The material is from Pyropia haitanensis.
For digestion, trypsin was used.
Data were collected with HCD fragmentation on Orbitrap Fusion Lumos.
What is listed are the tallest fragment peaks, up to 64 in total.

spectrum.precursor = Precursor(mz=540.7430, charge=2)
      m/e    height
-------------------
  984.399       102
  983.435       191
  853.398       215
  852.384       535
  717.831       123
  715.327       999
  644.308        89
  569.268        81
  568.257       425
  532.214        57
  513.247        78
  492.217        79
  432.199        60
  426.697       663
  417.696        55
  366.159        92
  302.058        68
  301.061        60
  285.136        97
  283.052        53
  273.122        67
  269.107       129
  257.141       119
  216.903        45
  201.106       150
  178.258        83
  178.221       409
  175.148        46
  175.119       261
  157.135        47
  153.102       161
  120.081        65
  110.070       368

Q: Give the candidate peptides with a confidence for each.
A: PMHFFMDR [very high, 99%]

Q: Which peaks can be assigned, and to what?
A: 175.119: y1 +R | 568.257: y4 +FMD | 715.327: y5 +F | 852.384: y6 +H | 426.697: y6 2+ | 983.435: y7 +M | 492.217: y7 2+ | 366.159: b3 +PMH | 273.122: y2-NH3 | 417.696: y6-H2O 2+ | 201.106: a2 | 257.141: internal-HF-CO | 269.107: internal-MH | 285.136: internal-HF | 110.070: imm(H) | 120.081: imm(F)